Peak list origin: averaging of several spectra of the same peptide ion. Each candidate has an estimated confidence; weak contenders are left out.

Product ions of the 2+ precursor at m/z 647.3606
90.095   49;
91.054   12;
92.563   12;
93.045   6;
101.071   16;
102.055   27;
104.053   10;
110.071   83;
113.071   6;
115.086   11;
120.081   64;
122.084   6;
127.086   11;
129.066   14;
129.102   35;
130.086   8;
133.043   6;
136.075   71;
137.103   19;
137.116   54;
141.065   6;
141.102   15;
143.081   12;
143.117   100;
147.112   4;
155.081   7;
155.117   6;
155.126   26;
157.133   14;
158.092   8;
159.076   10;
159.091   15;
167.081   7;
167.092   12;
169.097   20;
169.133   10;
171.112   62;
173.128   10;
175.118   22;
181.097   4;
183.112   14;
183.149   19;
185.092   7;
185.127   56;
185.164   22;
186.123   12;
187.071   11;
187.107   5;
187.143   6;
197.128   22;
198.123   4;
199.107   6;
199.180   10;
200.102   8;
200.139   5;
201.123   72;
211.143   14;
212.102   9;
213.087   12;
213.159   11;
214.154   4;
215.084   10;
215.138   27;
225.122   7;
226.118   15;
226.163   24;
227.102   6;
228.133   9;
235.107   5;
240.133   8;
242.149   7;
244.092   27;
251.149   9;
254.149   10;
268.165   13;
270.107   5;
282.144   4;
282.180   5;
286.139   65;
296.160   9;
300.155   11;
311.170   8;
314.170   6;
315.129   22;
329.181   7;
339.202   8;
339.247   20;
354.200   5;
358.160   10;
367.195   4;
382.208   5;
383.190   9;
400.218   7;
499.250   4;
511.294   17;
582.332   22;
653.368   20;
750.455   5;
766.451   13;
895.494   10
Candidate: GLDIELAAGDLAK(+8), 0.99
PTMs: a heavy SILAC label on K13 | Monoisotopic mass: 1292.7067 Da | Explained intensity: 33% | Backbone bonds with an ion: 10 of 12 | Order taken from the database: G1-L2, G9-D10
Interpreted peaks:
- 143.117: a2
- 286.139: b3
- 171.112: b2
- 137.116: y1-H2O
- 244.092: internal AGD
- 102.055: imm. E
- 155.126: y1
- 226.163: y2
- 582.332: y6
- 315.129: internal AAGD
- 653.368: y7
- 339.247: y3
- 511.294: y5
- 766.451: y8
- 300.155: internal DLA
- 358.160: internal DIE
- 895.494: y9
- 296.160: internal ELA-H2O
- 200.102: internal AAG
- 314.170: internal ELA

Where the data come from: The material is from Escherichia coli. Frag. method: HCD.